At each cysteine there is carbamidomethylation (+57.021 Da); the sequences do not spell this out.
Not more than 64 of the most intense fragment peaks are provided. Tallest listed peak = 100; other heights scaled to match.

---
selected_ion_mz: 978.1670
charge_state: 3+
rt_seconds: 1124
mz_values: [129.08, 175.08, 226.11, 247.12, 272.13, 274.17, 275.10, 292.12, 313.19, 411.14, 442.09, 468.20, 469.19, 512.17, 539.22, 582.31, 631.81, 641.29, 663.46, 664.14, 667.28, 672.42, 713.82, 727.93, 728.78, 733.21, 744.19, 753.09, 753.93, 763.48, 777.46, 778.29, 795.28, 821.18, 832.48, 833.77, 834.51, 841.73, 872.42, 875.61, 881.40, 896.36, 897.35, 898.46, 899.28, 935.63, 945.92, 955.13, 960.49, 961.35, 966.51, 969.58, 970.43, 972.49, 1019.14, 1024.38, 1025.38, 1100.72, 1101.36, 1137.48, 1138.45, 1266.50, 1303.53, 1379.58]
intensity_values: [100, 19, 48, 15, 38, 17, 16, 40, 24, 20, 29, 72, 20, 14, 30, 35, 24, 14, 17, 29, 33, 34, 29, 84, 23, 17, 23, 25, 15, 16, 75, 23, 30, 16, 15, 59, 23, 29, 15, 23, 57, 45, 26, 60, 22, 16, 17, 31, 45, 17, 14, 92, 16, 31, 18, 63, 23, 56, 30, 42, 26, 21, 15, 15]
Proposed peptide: KYPQSEPETEHQVIEIQTQQAPVPR - 99%
Formula: C128H202N36O43
Precursor mass error: +2.2 ppm
Intensity explained: 56%
Backbone bonds with an ion: 16 of 24
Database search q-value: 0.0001
Residues whose order the peaks leave open: P3-E6, P7-E10, H11-Q12, P22-V23
Labelled peaks:
y1: 175.08
y2: 272.13
y4: 468.20
y5: 539.22
y6: 667.28
y7: 795.28
y8: 896.36
y9: 1024.38
y10: 1137.48
y11: 1266.50
y15^2+: 872.42
y15^3+: 582.31
y19^2+: 1100.72
y23^3+: 881.40
y24^3+: 935.63
b2: 292.12
b6: 733.21
b12^2+: 727.93
b13^2+: 777.46
b14^2+: 833.77
b15^2+: 898.46
b16^2+: 955.13
b17^2+: 1019.14
b2-H2O: 274.17
b16-H2O^2+: 945.92
y12 or b24^2+: 1379.58
precursor-H2O^3+: 972.49
y4 isotope: 469.19
y8 isotope: 897.35
y9 isotope: 1025.38
y10 isotope: 1138.45

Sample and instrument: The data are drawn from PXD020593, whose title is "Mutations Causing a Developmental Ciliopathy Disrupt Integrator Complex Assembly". Species listed for the study: Drosophila melanogaster and Homo sapiens. Recorded for this sample: strain: S2. Protein digestion was performed with trypsin. Spectra were acquired on Orbitrap Fusion. Expect fragment mass errors of up to 0.5 m/z.